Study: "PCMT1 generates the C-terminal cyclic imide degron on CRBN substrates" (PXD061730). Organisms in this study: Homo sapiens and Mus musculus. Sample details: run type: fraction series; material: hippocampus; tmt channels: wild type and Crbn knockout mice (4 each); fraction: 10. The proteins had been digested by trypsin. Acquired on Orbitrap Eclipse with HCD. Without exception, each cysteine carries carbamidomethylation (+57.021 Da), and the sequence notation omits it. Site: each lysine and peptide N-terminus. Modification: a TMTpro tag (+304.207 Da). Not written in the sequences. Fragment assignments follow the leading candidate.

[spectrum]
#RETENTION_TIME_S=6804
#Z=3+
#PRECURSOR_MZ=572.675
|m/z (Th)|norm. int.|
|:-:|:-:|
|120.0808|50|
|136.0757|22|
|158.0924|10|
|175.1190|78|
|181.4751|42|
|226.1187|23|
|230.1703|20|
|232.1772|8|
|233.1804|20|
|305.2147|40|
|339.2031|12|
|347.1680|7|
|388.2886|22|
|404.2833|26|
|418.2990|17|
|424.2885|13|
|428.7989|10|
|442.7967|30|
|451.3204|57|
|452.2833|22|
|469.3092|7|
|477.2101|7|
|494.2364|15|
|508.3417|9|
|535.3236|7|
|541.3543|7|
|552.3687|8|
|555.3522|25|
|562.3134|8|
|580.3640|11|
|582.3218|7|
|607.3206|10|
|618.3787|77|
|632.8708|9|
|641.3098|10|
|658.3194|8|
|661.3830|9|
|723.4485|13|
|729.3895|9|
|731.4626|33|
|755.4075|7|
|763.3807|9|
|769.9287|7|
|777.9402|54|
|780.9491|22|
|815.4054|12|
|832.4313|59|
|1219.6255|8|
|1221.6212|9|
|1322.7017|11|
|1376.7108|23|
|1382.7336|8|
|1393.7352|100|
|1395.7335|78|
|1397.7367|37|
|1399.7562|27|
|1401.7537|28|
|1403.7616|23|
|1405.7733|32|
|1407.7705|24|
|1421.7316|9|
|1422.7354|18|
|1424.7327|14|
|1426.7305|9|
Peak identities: y1 +R = 175.12, y3 +GD = 347.17, y4 +F = 494.24, y5 +I = 607.32, y7 +PQ = 832.43, y8^2+ +K = 632.87, b1 +F = 452.28, b2^2+ +K = 442.80, b4^2+ +PQ = 555.35, y1-17 = 158.09, y4-17 = 477.21, y7-17 = 815.41, a1 = 424.29, PQI internal = 339.20, PQIFGD internal = 658.32, Imm-F = 120.08, tag ion = 305.21
ID: FKPQIFGDR
Probability correct: 0.99
Backbone bonds with an ion: 6 of 8
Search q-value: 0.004